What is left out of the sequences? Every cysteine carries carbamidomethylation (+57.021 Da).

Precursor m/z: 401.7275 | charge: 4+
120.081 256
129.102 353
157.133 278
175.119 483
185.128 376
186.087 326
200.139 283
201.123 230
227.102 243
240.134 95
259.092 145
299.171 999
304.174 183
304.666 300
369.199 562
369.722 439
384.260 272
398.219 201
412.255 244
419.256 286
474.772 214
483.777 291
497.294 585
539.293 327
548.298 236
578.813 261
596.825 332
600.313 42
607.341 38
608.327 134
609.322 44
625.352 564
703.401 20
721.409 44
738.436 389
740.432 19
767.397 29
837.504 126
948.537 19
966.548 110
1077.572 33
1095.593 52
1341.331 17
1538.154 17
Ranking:
1) LANLPEEVIQKGHR, 99%
Modifications: none
Monoisotopic mass: 1602.8842 Da
Mass error: -2.1 ppm
Share of listed intensity explained: 82%
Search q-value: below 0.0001
Source protein: DNA mismatch repair protein Msh6 (MSH6, P52701)
Position in protein: 1305-1318
Protein's organism: Homo sapiens
Stretches of unproven order: L1-A2, G12-H13
Matched peaks:
157.133	a2
175.119	y1
185.128	b2
186.087	internal AN
227.102	internal PE
259.092	internal EE
299.171	b3
304.666	y5-NH3^2
369.199	y3
369.722	y6^2
384.260	a4
398.219	y10^3
412.255	b4
419.256	y7^2
474.772	y8-H2O^2
483.777	y8^2
497.294	y4
539.293	y9-H2O^2
548.298	y9^2
596.825	y10^2
608.327	y5-NH3
625.352	y5
721.409	y6-NH3
738.436	y6
767.397	b7
837.504	y7
948.537	y8-H2O
966.548	y8
1077.572	y9-H2O
1095.593	y9

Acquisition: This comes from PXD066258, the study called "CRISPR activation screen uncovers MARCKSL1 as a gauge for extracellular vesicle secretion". The sample material stems from Homo sapiens. Cleaved with trypsin. Fragmentation by HCD.